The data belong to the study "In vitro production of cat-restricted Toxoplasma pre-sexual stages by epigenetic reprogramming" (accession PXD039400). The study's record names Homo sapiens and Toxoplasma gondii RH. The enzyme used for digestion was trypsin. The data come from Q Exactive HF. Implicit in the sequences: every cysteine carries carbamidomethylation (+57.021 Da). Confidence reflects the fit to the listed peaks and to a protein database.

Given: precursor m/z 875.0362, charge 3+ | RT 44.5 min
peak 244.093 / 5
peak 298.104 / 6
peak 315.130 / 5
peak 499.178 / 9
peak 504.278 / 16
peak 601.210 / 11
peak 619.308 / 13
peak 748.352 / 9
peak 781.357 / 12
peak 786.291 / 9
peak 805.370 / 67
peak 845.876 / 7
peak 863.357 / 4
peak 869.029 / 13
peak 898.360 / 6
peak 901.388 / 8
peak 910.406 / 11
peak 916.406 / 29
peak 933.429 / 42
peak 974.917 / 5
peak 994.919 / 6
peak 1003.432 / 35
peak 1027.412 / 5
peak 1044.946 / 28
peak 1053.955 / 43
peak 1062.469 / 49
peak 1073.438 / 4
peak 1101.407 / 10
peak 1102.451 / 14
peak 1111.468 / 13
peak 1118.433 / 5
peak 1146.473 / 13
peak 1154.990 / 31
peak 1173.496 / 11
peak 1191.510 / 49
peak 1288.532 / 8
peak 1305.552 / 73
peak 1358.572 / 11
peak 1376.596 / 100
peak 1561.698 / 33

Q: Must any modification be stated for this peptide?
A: Modifications to report: none.

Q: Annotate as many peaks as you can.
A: 244.093 = b2+, 298.104 = b3-NH3+, 315.130 = b3+, 499.178 = b5-H2O+, 504.278 = y4+, 601.210 = b6-NH3+, 619.308 = y5+, 748.352 = y6+, 781.357 = y14++, 786.291 = b8-H2O+, 805.370 = y7+, 845.876 = y15++, 869.029 = parent-H2O+++, 901.388 = y16-H2O++, 910.406 = y16++, 916.406 = y8-NH3+, 933.429 = y8+, 974.917 = y17++, 994.919 = y18-NH3++, 1003.432 = y18++, 1044.946 = y19-H2O++, 1053.955 = y19++, 1062.469 = y9+, 1101.407 = b11-H2O+, 1102.451 = y20-H2O++, 1111.468 = y20++, 1146.473 = y21-NH3++, 1154.990 = y21++, 1173.496 = y10-H2O+, 1191.510 = y10+, 1288.532 = y11-NH3+, 1305.552 = y11+, 1358.572 = y12-H2O+, 1376.596 = y12+, 1561.698 = y14+

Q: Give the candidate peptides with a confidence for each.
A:
  QDASDTGEEEGKANEEQGEDTVER, 99%

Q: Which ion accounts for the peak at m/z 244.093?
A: mz=244.093; ion=b2+; description=the first 2 residues (QD), charge 1+

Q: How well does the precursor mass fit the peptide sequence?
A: The theoretical m/z is 875.0340, which gives an error of +2.5 ppm.

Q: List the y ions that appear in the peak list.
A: y4, y5, y6, y7, y8, y9, y10, y11, y12, y14, y15, y16, y17, y18, y19, y20 and y21.